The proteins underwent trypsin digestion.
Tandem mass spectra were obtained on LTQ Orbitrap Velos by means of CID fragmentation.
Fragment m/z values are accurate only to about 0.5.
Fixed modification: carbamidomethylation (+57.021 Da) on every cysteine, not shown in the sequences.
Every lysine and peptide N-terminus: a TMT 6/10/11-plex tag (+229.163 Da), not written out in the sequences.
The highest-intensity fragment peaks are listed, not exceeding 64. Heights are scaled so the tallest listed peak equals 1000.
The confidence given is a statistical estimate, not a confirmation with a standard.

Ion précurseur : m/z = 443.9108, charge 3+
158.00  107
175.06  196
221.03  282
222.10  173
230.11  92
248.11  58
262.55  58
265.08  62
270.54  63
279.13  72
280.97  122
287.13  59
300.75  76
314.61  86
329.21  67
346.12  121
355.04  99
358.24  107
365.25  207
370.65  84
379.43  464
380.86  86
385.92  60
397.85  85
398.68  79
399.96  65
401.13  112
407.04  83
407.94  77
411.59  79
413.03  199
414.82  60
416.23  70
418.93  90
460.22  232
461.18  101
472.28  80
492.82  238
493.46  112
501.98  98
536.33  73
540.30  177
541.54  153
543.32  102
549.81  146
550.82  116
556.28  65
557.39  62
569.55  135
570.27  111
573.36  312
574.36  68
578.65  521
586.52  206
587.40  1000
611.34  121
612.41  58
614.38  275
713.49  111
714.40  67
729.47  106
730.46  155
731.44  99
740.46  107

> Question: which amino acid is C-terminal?
Arginine, i.e. R.

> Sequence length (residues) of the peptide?
It has 10 residues.

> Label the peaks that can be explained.
175.06: y1 +R, 346.12: y3 +NG, 460.22: y4 +N, 573.36: y5 +I, 379.43: b5++, 492.82: b7++ +IN, 549.81: b8++ +N, 578.65: b9++ +G, 329.21: y3-NH3, 556.28: y5-NH3, 540.30: b3-NH3, 611.34: b4-NH3, 574.36: y5 isotope, 612.41: b4-NH3 isotope

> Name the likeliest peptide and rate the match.
GRNAEINNGR (0.99)

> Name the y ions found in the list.
y1, y3, y4 and y5.

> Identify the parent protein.
Plastid light harvesting protein (PECAL_4P25700, A0A8J2SY82), residues 214 to 223.

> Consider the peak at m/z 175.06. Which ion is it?
The peak at m/z 175.06 is assigned to y1, which represents the last residue (R), charge 1+.